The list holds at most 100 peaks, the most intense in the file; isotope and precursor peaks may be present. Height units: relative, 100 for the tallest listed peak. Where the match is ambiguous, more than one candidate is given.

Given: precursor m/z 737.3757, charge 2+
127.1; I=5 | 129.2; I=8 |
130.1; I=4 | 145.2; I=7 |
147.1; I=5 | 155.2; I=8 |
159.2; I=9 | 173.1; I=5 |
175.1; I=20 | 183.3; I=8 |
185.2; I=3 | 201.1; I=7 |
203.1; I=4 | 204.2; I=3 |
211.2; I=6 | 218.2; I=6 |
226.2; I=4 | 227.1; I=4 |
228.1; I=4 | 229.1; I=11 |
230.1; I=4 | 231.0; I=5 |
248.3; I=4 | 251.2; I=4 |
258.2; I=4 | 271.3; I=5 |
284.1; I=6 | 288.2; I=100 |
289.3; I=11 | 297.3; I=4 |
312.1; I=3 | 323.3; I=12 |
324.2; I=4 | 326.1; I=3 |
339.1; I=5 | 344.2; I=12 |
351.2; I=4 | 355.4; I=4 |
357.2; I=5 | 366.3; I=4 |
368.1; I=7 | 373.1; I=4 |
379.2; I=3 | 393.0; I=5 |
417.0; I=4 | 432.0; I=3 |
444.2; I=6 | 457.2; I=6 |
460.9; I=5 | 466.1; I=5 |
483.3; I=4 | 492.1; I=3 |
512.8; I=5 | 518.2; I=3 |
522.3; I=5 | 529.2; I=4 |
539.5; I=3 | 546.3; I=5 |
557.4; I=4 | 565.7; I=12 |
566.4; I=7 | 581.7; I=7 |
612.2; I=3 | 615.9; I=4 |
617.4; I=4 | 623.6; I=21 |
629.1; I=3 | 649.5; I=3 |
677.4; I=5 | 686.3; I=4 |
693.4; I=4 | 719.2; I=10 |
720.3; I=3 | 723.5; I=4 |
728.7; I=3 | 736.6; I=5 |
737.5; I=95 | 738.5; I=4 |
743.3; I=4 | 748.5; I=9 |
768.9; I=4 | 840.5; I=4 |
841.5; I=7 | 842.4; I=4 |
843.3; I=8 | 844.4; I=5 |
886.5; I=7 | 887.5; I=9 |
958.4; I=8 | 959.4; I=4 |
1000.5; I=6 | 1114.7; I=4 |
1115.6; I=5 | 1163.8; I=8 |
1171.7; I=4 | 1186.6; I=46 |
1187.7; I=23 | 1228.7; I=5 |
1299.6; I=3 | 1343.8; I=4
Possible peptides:
1. IDDLLRANC(+57.02)DLR 99%
Modifications: carbamidomethylation on C9
Theoretical neutral mass: 1472.7406 Da
Neutral mass: 1472.737 Da
Order not fixed by the main ion series: I1-D2, L5-R6, N8-D10
Ions assigned: y(1)+ (175.1), a(2)+ (201.1), b(2)+ (229.1), y(2)-NH3+ (271.3), y(2)+ (288.2), b(3)+ (344.2), b(4)+ (457.2), y(4)-NH3+ (546.3), y(9)++ (565.7), y(10)++ (623.6), y(5)+ (677.4), y(6)+ (748.5), y(7)-H2O+ (886.5), y(7)-NH3+ (887.5), y(8)-NH3+ (1000.5), b(10)+ (1186.6), b(10)+ 13C (1187.7), y(10)-NH3+ (1228.7), b(11)+ (1299.6)

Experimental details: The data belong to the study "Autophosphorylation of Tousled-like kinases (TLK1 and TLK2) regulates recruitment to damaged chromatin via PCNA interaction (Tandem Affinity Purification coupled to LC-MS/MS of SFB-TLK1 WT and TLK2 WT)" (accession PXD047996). The sample originates from Homo sapiens. Sample details: strain: HEK293T; material: cell lysate, soluble fraction; genotype: overexpression of SFB-tagged TLK2 wild type; treatment: bait SFB-TLK2; time: 24 hours after transfection; medium: DMEM with 10% fetal bovine serum; extract: tandem affinity purification (streptavidin, S-protein). The instrument in this experiment was Orbitrap Fusion. Low-resolution MS/MS; allow 0.5 m/z on fragment masses.